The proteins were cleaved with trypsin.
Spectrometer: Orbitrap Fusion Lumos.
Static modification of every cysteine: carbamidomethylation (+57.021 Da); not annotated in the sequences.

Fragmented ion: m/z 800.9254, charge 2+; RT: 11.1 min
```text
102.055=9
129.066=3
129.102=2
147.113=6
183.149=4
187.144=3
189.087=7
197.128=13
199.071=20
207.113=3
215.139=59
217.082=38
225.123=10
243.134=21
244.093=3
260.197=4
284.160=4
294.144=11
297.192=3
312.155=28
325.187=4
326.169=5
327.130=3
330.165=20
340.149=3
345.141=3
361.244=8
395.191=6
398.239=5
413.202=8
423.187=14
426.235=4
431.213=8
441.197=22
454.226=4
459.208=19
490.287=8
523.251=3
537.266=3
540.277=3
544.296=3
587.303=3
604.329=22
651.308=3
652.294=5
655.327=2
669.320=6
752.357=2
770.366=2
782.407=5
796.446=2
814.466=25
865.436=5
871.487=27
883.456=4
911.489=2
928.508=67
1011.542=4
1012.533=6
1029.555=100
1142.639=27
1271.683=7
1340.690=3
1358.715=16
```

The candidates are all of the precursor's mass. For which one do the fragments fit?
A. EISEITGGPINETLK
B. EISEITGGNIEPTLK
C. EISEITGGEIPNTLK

A. How many b and y ions match? 15 for A, 13 for B and 13 for C.

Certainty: high, 99%
Annotation:
102.055,a1
129.102,y1-H2O
147.113,y1
189.087,SE-CO internal
199.071,SE-H2O internal
215.139,a2
217.082,SE internal
225.123,b2-H2O
243.134,b2
244.093,NE internal
260.197,y2
312.155,b3-H2O
325.187,PIN internal
327.130,NET-H2O internal
330.165,b3
345.141,NET internal
361.244,y3
431.213,a4
441.197,b4-H2O
454.226,PINE internal
459.208,b4
490.287,y4
587.303,y5-NH3
604.329,y5
655.327,b6-H2O
814.466,y7
871.487,y8
911.489,y9-NH3
928.508,y9
1011.542,y10-H2O
1012.533,y10-NH3
1029.555,y10
1142.639,y11
1271.683,y12
1358.715,y13